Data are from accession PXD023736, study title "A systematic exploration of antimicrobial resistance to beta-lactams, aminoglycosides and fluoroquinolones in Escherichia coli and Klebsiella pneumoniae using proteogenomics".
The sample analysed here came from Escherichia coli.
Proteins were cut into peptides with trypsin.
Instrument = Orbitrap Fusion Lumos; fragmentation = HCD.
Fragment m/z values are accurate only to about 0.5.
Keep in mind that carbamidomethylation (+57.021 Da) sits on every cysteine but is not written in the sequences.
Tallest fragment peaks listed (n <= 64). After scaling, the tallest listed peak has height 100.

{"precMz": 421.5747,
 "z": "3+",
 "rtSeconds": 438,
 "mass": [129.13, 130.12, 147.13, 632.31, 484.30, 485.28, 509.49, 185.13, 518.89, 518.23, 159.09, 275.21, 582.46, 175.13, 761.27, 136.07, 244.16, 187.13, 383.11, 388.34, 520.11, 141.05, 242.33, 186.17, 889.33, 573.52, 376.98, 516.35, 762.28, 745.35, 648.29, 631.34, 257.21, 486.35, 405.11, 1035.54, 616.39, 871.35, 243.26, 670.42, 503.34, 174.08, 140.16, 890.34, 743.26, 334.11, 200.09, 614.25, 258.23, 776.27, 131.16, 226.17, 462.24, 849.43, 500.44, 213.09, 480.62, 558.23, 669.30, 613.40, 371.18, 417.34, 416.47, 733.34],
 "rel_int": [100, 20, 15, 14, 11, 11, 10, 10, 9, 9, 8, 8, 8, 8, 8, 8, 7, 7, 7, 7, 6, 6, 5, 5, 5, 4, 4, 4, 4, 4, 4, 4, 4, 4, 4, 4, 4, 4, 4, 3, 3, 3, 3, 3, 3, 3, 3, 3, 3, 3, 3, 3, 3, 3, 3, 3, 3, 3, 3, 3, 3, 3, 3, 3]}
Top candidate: KKNLFSNQQR
Est. probability: 0.90
Formula: C54H91N19O16
Calculated monoisotopic mass: 1261.6891 Da
Precursor error: +10.4 ppm
Explained intensity: 33%
Bond coverage: 5 of 9
Protein match: Tyrosine-protein kinase etk (etk, Q8XC28)
Protein positions: 484-493
Taxon: Escherichia coli
Observed mass: 1261.702 Da
Stretches of unproven order: S6-Q9
Fragment annotation:
mz,ion
175.13,y(1)
632.31,y(5)
257.21,b(2)
129.13,b(2)(2+)
371.18,b(3)
484.30,b(4)
631.34,b(5)